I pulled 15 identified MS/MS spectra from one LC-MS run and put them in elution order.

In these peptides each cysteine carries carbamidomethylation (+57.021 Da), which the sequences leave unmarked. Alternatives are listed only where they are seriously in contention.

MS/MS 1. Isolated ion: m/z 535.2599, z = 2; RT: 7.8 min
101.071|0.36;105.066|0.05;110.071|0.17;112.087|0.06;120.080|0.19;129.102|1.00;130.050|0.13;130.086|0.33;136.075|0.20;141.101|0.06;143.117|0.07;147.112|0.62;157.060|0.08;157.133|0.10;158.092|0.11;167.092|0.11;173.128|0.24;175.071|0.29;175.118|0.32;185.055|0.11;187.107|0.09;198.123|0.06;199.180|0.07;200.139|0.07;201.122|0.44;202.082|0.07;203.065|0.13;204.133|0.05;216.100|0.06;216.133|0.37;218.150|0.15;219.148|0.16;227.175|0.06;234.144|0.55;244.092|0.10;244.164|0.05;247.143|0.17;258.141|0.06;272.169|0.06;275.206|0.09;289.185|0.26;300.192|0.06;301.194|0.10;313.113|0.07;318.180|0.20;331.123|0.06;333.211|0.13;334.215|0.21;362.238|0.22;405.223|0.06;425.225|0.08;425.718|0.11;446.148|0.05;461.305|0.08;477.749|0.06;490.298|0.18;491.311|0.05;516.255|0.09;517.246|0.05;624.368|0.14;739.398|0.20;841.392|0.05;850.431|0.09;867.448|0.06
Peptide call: DSQDYVSKK
Match probability: 0.99
Modified residues: none
Molecular formula: C45H72N12O18
Precursor error: -3.3 ppm
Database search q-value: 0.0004
Marked peaks: 147.112 (y1); 275.206 (y2); 362.238 (y3); 461.305 (y4); 624.368 (y5); 739.398 (y6); 867.448 (y7); 477.749 (y8++); 203.065 (b2); 331.123 (b3); 446.148 (b4); 129.102 (y1-H2O); 130.086 (y1-NH3); 850.431 (y7-NH3); 425.225 (y7-H2O++); 425.718 (y7-NH3++); 185.055 (b2-H2O); 313.113 (b3-H2O); 175.071 (a2); 101.071 (imm. Q); 136.075 (imm. Y)

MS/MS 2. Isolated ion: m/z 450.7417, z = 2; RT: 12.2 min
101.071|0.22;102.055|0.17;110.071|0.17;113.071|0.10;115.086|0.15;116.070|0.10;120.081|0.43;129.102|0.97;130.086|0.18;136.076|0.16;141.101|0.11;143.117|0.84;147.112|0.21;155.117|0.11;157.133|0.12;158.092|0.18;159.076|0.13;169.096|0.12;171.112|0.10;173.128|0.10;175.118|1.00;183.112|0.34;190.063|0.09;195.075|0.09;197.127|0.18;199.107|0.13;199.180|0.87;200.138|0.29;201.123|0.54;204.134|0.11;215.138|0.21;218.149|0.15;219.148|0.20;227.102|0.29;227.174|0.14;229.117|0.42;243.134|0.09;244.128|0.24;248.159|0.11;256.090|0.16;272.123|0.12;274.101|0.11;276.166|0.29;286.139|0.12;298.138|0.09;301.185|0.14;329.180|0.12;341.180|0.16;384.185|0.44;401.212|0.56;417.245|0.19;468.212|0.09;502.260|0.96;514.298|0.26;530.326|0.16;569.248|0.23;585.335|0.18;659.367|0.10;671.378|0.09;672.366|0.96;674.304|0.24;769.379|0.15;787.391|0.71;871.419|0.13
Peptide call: IDSALPER
Match probability: 0.99
Modified residues: none
Molecular formula: C38H65N11O14
Precursor error: -2.7 ppm
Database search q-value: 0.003
Marked peaks: 175.118 (y1); 401.212 (y3); 514.298 (y4); 585.335 (y5); 672.366 (y6); 787.391 (y7); 229.117 (b2); 158.092 (y1-NH3); 384.185 (y3-NH3); 769.379 (y7-H2O); 298.138 (b3-H2O); 201.123 (a2); 256.090 (internal-DSA-H2O); 274.101 (internal-DSA); 102.055 (imm. E)

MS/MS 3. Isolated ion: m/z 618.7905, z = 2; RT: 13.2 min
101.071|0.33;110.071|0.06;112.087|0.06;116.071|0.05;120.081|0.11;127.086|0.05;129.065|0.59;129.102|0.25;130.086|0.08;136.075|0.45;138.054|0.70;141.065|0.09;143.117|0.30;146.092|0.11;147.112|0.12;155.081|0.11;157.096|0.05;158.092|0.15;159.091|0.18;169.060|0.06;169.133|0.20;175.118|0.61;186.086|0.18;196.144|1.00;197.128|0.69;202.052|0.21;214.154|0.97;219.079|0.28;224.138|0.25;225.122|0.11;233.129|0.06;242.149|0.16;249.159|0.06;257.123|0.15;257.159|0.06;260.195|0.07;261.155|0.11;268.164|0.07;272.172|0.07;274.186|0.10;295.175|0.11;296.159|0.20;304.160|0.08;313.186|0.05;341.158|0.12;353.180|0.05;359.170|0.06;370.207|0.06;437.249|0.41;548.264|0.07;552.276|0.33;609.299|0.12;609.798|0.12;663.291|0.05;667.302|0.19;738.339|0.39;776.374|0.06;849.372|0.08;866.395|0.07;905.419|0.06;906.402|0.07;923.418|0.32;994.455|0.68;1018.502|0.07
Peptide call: AM(ox)IELDGTENK
Match probability: 0.90
Modified residues: oxidation on M2
Molecular formula: C50H85N13O21S
Precursor error: -3.2 ppm
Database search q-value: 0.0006
Marked peaks: 147.112 (y1); 261.155 (y2); 548.264 (y5); 663.291 (y6); 776.374 (y7); 905.419 (y8); 1018.502 (y9); 219.079 (b2); 129.102 (y1-H2O); 130.086 (y1-NH3); 155.081 (b2-CH4SO); 268.164 (b3-CH4SO)

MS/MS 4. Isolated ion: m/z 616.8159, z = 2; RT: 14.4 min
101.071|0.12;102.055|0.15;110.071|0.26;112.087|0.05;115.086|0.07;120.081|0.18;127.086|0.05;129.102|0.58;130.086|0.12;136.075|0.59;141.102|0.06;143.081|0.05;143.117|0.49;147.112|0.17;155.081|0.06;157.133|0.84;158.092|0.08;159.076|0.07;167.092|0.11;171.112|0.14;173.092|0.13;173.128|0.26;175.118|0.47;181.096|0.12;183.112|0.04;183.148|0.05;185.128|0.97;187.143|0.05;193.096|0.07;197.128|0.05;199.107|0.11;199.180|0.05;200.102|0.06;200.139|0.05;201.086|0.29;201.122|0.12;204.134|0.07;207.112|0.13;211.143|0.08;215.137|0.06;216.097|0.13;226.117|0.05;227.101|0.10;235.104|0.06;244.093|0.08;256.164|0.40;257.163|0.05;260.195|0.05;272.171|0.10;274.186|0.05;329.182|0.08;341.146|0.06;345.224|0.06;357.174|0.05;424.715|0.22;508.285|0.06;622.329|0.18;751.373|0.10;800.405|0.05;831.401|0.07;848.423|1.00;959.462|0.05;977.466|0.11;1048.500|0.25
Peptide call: ALAEPENYAVR
Match probability: 0.99
Modified residues: none
Molecular formula: C54H85N15O18
Precursor error: -2.0 ppm
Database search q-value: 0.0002
Marked peaks: 175.118 (y1); 274.186 (y2); 345.224 (y3); 508.285 (y4); 622.329 (y5); 751.373 (y6); 848.423 (y7); 424.715 (y7++); 977.466 (y8); 1048.500 (y9); 185.128 (b2); 256.164 (b3); 158.092 (y1-NH3); 257.163 (y2-NH3); 831.401 (y7-NH3); 157.133 (a2); 143.117 (internal-AV-CO); 171.112 (internal-AV); 173.092 (internal-AE-CO); 199.107 (internal-EP-CO); 201.086 (internal-AE); 216.097 (internal-EN-CO); 227.101 (internal-EP); 244.093 (internal-EN); 341.146 (internal-PEN); 102.055 (imm. E); 112.087 (imm. R-NH3); 136.075 (imm. Y)

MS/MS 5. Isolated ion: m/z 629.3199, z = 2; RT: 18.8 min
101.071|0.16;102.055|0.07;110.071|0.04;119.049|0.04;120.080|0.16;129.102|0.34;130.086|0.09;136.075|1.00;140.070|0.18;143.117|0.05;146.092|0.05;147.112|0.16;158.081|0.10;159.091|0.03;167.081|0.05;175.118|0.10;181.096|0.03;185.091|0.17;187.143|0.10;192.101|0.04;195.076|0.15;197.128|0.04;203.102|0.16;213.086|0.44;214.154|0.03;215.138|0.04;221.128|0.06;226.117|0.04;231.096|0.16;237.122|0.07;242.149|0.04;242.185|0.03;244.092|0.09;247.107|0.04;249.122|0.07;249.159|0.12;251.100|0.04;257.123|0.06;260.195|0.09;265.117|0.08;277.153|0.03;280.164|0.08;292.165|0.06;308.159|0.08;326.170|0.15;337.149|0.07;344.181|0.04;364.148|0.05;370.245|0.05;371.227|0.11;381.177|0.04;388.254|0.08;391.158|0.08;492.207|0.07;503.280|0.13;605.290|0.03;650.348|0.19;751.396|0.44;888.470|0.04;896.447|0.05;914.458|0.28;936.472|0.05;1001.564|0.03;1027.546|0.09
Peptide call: ETLYTFDQLK
Match probability: 0.99
Modified residues: none
Molecular formula: C58H88N12O19
Precursor error: -2.9 ppm
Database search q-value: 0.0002
Marked peaks: 147.112 (y1); 260.195 (y2); 388.254 (y3); 503.280 (y4); 650.348 (y5); 751.396 (y6); 914.458 (y7); 1027.546 (y8); 231.096 (b2); 344.181 (b3); 129.102 (y1-H2O); 130.086 (y1-NH3); 242.185 (y2-H2O); 370.245 (y3-H2O); 371.227 (y3-NH3); 896.447 (y7-H2O); 213.086 (b2-H2O); 326.170 (b3-H2O); 102.055 (a1); 203.102 (a2); 187.143 (internal-TL-CO); 197.128 (internal-TL-H2O); 214.154 (internal-QL-CO); 215.138 (internal-TL); 221.128 (internal-TF-CO); 237.122 (internal-YT-CO); 242.149 (internal-QL); 244.092 (internal-DQ); 247.107 (internal-YT-H2O); 249.122 (internal-TF); 249.159 (internal-LY-CO); 265.117 (internal-YT); 277.153 (internal-LY); 364.148 (internal-TFD); 391.158 (internal-FDQ); 492.207 (internal-TFDQ); 101.071 (imm. Q); 120.080 (imm. F); 136.075 (imm. Y)

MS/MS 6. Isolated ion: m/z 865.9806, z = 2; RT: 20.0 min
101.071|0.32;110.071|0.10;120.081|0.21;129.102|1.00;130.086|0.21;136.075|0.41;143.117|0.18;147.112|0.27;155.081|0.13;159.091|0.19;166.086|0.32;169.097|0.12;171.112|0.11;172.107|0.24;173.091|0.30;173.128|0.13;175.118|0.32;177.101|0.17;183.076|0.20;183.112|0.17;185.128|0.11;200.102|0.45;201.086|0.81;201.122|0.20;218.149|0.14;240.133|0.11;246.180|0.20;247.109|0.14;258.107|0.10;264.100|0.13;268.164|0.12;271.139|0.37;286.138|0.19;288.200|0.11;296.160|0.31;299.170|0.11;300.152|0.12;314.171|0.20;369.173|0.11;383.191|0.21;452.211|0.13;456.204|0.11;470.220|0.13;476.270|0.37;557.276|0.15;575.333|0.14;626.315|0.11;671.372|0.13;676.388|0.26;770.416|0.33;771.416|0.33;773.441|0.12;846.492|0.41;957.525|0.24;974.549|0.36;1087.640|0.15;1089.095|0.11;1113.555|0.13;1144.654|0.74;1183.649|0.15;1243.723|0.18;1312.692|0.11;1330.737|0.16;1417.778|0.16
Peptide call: EALSSVGIQGLTVTEVK
Match probability: 0.99
Modified residues: none
Molecular formula: C75H131N19O27
Precursor error: +0.3 ppm
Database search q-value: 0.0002
Marked peaks: 147.112 (y1); 246.180 (y2); 476.270 (y4); 575.333 (y5); 676.388 (y6); 846.492 (y8); 974.549 (y9); 1087.640 (y10); 1144.654 (y11); 1243.723 (y12); 1417.778 (y14); 201.086 (b2); 314.171 (b3); 129.102 (y1-H2O); 130.086 (y1-NH3); 957.525 (y9-NH3); 183.076 (b2-H2O); 296.160 (b3-H2O); 383.191 (b4-H2O); 470.220 (b5-H2O); 626.315 (b7-H2O); 173.091 (a2); 143.117 (internal-GI-CO); 171.112 (internal-GI); 173.128 (internal-LS-CO); 183.112 (internal-LS-H2O); 185.128 (internal-AL); 201.122 (internal-LS); 299.170 (internal-GIQ); 101.071 (imm. Q)

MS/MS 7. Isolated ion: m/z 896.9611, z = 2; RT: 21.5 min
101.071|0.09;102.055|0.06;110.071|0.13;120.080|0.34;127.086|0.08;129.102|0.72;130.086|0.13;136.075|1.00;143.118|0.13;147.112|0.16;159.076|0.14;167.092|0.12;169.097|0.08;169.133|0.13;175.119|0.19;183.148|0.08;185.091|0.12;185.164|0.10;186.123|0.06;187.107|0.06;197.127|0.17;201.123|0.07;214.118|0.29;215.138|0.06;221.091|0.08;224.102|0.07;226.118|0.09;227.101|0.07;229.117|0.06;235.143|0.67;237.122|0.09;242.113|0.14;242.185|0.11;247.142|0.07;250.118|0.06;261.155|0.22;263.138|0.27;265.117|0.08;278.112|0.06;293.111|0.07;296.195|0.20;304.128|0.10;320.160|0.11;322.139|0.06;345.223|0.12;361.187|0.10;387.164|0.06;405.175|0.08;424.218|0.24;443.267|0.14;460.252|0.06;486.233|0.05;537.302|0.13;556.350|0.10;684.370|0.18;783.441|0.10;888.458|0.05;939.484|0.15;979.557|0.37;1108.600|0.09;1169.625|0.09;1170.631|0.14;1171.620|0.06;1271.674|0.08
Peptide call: VYGTTYEPVVFIYNK
Match probability: 0.99
Modified residues: none
Molecular formula: C87H125N17O24
Precursor error: -0.4 ppm
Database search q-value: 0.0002
Marked peaks: 147.112 (y1); 261.155 (y2); 424.218 (y3); 537.302 (y4); 684.370 (y5); 783.441 (y6); 979.557 (y8); 1108.600 (y9); 1271.674 (y10); 263.138 (b2); 320.160 (b3); 129.102 (y1-H2O); 130.086 (y1-NH3); 235.143 (a2); 159.076 (internal-GT); 169.133 (internal-PV-CO); 197.127 (internal-PV); 221.091 (internal-YG); 227.101 (internal-EP); 237.122 (internal-TY-CO); 247.142 (internal-VF); 250.118 (internal-YN-CO); 265.117 (internal-TY); 278.112 (internal-YN); 293.111 (internal-YE); 296.195 (internal-PVV); 304.128 (internal-YGT-H2O); 322.139 (internal-YGT); 443.267 (internal-PVVF); 556.350 (internal-PVVFI); 102.055 (imm. E); 120.080 (imm. F); 136.075 (imm. Y)

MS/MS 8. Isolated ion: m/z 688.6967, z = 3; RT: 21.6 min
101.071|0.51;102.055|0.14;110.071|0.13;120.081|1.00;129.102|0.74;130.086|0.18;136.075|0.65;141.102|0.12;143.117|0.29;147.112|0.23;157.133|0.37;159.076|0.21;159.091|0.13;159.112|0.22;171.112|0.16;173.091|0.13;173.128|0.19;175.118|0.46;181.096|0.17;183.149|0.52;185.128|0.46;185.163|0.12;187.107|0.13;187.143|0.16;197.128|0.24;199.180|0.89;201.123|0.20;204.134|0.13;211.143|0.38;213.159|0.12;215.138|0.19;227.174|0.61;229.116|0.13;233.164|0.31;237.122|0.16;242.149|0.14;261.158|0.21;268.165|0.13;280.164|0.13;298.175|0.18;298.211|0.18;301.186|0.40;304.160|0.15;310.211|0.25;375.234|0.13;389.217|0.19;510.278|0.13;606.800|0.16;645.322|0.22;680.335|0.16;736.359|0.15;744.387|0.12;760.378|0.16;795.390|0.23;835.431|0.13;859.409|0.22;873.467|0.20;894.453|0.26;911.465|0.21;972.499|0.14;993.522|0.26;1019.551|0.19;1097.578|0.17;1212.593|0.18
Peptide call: LLLTTYFDSVGHNLDTVR
Match probability: 0.90
Modified residues: none
Molecular formula: C93H146N24O29
Precursor error: -0.2 ppm
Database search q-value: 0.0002
Marked peaks: 175.118 (y1); 375.234 (y3); 911.465 (y8); 1212.593 (y11); 606.800 (y11++); 680.335 (y12++); 227.174 (b2); 237.122 (y4-NH3++); 199.180 (a2); 110.071 (imm. H); 120.081 (imm. F); 136.075 (imm. Y)

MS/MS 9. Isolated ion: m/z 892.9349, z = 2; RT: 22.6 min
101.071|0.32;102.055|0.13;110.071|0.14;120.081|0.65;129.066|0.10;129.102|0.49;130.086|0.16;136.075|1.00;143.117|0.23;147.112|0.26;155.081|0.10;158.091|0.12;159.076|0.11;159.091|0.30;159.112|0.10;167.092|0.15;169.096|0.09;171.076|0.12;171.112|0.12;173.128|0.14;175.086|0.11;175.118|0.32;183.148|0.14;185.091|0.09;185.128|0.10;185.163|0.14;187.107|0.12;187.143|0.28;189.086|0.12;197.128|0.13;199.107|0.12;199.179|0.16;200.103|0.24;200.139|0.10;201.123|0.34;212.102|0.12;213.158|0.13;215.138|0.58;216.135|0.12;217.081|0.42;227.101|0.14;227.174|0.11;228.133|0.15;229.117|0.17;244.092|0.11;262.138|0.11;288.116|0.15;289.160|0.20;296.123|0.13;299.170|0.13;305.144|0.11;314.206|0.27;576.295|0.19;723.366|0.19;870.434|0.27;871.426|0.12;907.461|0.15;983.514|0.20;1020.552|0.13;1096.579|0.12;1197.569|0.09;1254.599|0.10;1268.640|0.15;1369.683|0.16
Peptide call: TDAQTGDILFFGADSVK
Match probability: 0.99
Modified residues: none
Molecular formula: C79H121N19O28
Precursor error: -4.3 ppm
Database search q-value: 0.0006
Marked peaks: 147.112 (y1); 576.295 (y6); 723.366 (y7); 870.434 (y8); 983.514 (y9); 1096.579 (y10); 1268.640 (y12); 1369.683 (y13); 217.081 (b2); 288.116 (b3); 129.102 (y1-H2O); 130.086 (y1-NH3); 189.086 (a2); 244.092 (internal-GAD); 101.071 (imm. Q); 120.081 (imm. F)

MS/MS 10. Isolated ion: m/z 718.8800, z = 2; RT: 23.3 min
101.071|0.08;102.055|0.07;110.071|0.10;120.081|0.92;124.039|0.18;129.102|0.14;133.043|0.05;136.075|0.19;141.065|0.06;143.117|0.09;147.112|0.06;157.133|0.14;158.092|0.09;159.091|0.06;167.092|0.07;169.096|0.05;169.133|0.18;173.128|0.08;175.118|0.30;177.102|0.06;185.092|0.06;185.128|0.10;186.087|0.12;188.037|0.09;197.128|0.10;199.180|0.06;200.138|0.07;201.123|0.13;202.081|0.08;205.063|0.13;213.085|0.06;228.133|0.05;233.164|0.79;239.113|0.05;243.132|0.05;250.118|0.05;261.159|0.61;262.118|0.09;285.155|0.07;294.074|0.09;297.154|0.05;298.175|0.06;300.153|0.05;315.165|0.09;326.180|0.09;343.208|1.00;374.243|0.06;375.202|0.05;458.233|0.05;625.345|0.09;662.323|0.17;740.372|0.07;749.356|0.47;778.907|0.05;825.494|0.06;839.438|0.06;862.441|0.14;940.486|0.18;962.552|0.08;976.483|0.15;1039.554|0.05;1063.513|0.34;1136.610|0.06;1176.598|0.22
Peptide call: FLLSNLSGFDPAR
Match probability: 0.99
Modified residues: none
Molecular formula: C66H101N17O19
Precursor error: -0.4 ppm
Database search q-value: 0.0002
Marked peaks: 175.118 (y1); 343.208 (y3); 458.233 (y4); 662.323 (y6); 749.356 (y7); 862.441 (y8); 976.483 (y9); 1063.513 (y10); 1176.598 (y11); 261.159 (b2); 374.243 (b3); 158.092 (y1-NH3); 326.180 (y3-NH3); 233.164 (a2); 169.096 (internal-PA); 173.128 (internal-LS-CO); 185.092 (internal-DP-CO); 200.138 (internal-NL-CO); 201.123 (internal-LS); 202.081 (internal-SN); 213.085 (internal-DP); 228.133 (internal-NL); 297.154 (internal-LSN-H2O); 315.165 (internal-LSN); 120.081 (imm. F)

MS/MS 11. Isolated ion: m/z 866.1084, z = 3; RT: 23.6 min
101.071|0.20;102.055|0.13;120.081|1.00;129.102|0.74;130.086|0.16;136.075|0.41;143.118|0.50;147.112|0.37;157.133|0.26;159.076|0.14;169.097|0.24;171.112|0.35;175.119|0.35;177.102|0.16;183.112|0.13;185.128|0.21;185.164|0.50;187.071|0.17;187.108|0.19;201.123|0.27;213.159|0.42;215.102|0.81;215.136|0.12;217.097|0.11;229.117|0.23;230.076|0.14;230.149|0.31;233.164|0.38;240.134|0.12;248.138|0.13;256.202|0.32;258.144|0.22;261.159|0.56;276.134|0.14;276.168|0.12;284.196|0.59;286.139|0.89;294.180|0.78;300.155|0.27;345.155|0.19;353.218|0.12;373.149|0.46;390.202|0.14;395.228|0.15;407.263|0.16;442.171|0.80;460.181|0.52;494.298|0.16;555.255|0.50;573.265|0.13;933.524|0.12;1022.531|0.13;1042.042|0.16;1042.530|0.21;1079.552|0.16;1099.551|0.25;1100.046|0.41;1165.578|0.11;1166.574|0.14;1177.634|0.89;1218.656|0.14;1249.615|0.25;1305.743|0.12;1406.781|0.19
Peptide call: VDALDGGANDYVTKPFGIQEFLAR
Match probability: 0.90
Modified residues: none
Molecular formula: C117H178N30O37
Precursor error: +2.5 ppm
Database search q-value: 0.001
Marked peaks: 175.119 (y1); 933.524 (y8); 1177.634 (y10); 1305.743 (y11); 1406.781 (y12); 1042.042 (y19++); 1099.551 (y20++); 215.102 (b2); 286.139 (b3); 187.108 (a2); 258.144 (a3); 230.076 (internal-DGG); 300.155 (internal-DAL); 390.202 (internal-EFL); 101.071 (imm. Q); 102.055 (imm. E); 120.081 (imm. F); 136.075 (imm. Y); 1100.046 (y20++ iso1)

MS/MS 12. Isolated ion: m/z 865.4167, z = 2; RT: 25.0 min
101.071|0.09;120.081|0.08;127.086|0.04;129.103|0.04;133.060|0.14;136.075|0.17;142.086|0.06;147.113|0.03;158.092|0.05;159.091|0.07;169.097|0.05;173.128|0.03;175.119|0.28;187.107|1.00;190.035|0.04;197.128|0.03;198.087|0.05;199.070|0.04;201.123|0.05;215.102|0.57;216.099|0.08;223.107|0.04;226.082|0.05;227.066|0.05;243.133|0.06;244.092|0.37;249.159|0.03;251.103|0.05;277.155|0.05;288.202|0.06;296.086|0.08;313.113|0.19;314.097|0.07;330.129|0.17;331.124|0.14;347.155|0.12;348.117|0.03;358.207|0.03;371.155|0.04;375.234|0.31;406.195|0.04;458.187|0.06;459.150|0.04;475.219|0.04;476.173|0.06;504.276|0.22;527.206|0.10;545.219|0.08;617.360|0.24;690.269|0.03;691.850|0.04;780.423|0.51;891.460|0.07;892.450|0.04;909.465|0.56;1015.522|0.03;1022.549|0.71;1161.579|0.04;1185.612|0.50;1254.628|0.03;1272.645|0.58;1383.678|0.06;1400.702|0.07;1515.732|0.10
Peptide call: DVDQSYLEYLESLR
Match probability: 0.99
Modified residues: none
Molecular formula: C76H116N18O28
Precursor error: -1.0 ppm
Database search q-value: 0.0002
Marked peaks: 175.119 (y1); 288.202 (y2); 375.234 (y3); 504.276 (y4); 617.360 (y5); 780.423 (y6); 909.465 (y7); 1022.549 (y8); 1185.612 (y9); 1272.645 (y10); 1400.702 (y11); 1515.732 (y12); 215.102 (b2); 330.129 (b3); 458.187 (b4); 545.219 (b5); 158.092 (y1-NH3); 358.207 (y3-NH3); 891.460 (y7-H2O); 1254.628 (y10-H2O); 1383.678 (y11-NH3); 691.850 (y11-H2O++); 527.206 (b5-H2O); 690.269 (b6-H2O); 187.107 (a2); 173.128 (internal-SL-CO); 198.087 (internal-QS-H2O); 201.123 (internal-SL); 216.099 (internal-QS); 223.107 (internal-SY-CO); 243.133 (internal-LE); 244.092 (internal-DQ); 249.159 (internal-YL-CO); 251.103 (internal-SY); 277.155 (internal-YL); 313.113 (internal-DQS-H2O); 331.124 (internal-DQS); 406.195 (internal-YLE); 101.071 (imm. Q); 136.075 (imm. Y)

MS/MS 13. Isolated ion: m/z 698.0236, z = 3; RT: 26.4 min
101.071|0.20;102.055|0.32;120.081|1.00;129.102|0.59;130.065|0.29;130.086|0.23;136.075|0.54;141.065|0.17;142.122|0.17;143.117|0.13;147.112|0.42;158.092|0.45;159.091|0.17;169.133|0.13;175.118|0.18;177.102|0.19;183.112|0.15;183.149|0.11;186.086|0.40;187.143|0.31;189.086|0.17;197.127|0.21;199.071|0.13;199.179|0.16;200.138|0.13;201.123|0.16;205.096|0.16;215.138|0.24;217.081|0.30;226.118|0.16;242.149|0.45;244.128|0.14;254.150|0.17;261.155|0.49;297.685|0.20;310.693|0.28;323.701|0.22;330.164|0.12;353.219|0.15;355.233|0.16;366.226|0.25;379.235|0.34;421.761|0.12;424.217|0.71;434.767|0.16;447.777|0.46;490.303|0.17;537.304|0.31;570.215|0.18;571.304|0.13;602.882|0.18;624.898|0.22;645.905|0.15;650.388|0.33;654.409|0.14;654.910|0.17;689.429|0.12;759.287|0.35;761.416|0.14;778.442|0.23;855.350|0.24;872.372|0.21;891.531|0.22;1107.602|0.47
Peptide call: NATDNAGDLISELQLIYNK
Match probability: 0.99
Modified residues: none
Molecular formula: C90H146N24O33
Precursor error: +0.3 ppm
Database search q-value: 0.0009
Marked peaks: 147.112 (y1); 261.155 (y2); 424.217 (y3); 537.304 (y4); 650.388 (y5); 778.442 (y6); 891.531 (y7); 1107.602 (y9); 186.086 (b2); 759.287 (b8); 872.372 (b9); 129.102 (y1-H2O); 130.086 (y1-NH3); 244.128 (y2-NH3); 761.416 (y6-NH3); 570.215 (b6-NH3); 855.350 (b9-NH3); 158.092 (a2); 330.164 (internal-ISE); 355.233 (internal-LQL); 101.071 (imm. Q); 102.055 (imm. E); 136.075 (imm. Y)

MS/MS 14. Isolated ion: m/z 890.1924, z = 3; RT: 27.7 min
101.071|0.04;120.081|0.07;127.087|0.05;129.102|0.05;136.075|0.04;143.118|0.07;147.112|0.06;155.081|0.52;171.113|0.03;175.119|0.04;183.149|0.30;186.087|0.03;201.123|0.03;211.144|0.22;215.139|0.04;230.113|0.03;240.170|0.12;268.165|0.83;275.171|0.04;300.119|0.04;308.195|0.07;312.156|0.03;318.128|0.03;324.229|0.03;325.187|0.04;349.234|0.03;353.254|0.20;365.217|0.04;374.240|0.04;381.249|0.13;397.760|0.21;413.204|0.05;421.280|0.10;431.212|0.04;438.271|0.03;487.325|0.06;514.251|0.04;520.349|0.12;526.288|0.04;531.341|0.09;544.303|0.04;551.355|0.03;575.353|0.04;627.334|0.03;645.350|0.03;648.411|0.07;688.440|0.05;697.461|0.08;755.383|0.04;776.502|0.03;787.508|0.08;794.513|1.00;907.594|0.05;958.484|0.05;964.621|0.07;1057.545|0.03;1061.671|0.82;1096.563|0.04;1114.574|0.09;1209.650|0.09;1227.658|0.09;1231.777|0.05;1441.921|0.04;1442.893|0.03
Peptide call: LSETLTQGQVGLPLGLPGIPPILVGAK
Match probability: 0.99
Modified residues: none
Molecular formula: C123H210N30O35
Precursor error: -0.8 ppm
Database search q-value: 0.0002
Marked peaks: 147.112 (y1); 275.171 (y3); 374.240 (y4); 487.325 (y5); 697.461 (y7); 349.234 (y7++); 794.513 (y8); 397.760 (y8++); 907.594 (y9); 964.621 (y10); 1061.671 (y11); 531.341 (y11++); 1231.777 (y13); 1441.921 (y15); 201.123 (b2); 431.212 (b4); 544.303 (b5); 645.350 (b6); 958.484 (b9); 1057.545 (b10); 1114.574 (b11); 1227.658 (b12); 129.102 (y1-H2O); 312.156 (b3-H2O); 413.204 (b4-H2O); 526.288 (b5-H2O); 627.334 (b6-H2O); 1096.563 (b11-H2O); 1209.650 (b12-H2O); 127.087 (internal-PG-CO); 143.118 (internal-GL-CO); 155.081 (internal-PG); 171.113 (internal-GL); 183.149 (internal-LP-CO); 186.087 (internal-QG); 211.144 (internal-LP); 215.139 (internal-TL); 230.113 (internal-TQ); 268.165 (internal-GLP); 300.119 (internal-SET-H2O); 308.195 (internal-IPP); 318.128 (internal-SET); 324.229 (internal-LPL); 325.187 (internal-GLPG); 365.217 (internal-PGIP); 381.249 (internal-GLPL); 421.280 (internal-IPPI); 520.349 (internal-PPILV); 551.355 (internal-PILVGA); 575.353 (internal-PGIPPI); 101.071 (imm. Q)

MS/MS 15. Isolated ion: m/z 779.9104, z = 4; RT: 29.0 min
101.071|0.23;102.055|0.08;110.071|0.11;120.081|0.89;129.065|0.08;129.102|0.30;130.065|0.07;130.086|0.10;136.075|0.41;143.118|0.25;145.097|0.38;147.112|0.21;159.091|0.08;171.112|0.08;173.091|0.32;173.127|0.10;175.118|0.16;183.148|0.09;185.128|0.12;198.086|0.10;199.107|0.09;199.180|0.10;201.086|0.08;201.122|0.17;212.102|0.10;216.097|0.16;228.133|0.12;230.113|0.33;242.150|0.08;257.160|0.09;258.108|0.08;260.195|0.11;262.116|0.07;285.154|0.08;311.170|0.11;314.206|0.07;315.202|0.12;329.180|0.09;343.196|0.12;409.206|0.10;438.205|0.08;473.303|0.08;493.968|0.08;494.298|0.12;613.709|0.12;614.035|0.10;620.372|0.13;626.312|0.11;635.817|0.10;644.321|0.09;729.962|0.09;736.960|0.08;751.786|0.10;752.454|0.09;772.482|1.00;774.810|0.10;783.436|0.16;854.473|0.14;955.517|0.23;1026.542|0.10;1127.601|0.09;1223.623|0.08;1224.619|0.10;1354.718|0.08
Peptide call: TAGISDVTFQTAEQSLILNTATAYFNVLK
Match probability: 0.99
Modified residues: none
Molecular formula: C140H222N34O46
Precursor error: +1.5 ppm
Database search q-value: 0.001
Marked peaks: 147.112 (y1); 260.195 (y2); 473.303 (y4); 620.372 (y5); 783.436 (y6); 854.473 (y7); 955.517 (y8); 1026.542 (y9); 1127.601 (y10); 1354.718 (y12); 173.091 (b2); 230.113 (b3); 343.196 (b4); 644.321 (b7); 129.102 (y1-H2O); 130.086 (y1-NH3); 1223.623 (y11-H2O); 1224.619 (y11-NH3); 212.102 (b3-H2O); 626.312 (b7-H2O); 145.097 (a2); 315.202 (a4); 129.065 (internal-AG); 143.118 (internal-GI-CO); 171.112 (internal-GI); 173.127 (internal-IS-CO); 198.086 (internal-QS-H2O); 201.086 (internal-AE); 201.122 (internal-IS); 216.097 (internal-QS); 228.133 (internal-LN); 242.150 (internal-AGI); 258.108 (internal-EQ); 262.116 (internal-FN); 311.170 (internal-QSL-H2O); 314.206 (internal-SLI); 329.180 (internal-QSL); 101.071 (imm. Q); 102.055 (imm. E); 120.081 (imm. F); 136.075 (imm. Y)

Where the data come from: The sample was digested using trypsin. Tandem mass spectra were obtained on Q Exactive HF by means of HCD fragmentation.